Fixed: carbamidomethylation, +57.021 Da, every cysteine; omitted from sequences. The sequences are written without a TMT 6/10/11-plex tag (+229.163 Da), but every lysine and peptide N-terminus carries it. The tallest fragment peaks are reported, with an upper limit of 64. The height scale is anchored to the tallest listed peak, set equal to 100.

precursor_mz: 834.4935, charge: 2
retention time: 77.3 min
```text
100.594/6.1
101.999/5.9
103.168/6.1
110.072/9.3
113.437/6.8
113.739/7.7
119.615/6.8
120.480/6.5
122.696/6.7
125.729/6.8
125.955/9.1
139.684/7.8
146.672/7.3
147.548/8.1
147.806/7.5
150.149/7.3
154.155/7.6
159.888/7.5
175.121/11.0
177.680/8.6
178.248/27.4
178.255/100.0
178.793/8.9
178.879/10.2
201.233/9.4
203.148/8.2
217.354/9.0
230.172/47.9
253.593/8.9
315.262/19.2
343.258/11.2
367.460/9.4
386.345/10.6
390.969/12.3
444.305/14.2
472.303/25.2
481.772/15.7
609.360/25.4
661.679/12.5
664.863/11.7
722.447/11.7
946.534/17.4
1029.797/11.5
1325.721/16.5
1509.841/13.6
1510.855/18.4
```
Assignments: 175.121 y1, 946.534 y9, 1325.721 y12, 343.258 b1, 472.303 b2, 609.360 b3, 722.447 b4, 481.772 b7-18^2+, 315.262 a1, 444.305 a2, 110.072 immonium H, 230.172 whole tag
Shortlist:
1) IEHIGNSVITVTR 90%
Chemical formula: C70[13C]4H127N20[15N]O22
Calculated monoisotopic mass: 1666.9569 Da
Precursor error: +9.3 ppm
Explained intensity: 35%
From protein: SnoaL-like domain-containing protein (Dhaf_1132, B8FZW8)
Organism: Desulfitobacterium hafniense
Neutral mass: 1666.972 Da
Stretches of unproven order: G5-T12

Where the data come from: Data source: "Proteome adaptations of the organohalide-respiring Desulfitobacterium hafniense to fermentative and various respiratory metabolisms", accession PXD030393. The sample comes from Desulfitobacterium hafniense DCB-2. The digest was prepared with trypsin. The instrument in this experiment was Orbitrap Fusion Lumos; ions were fragmented by HCD.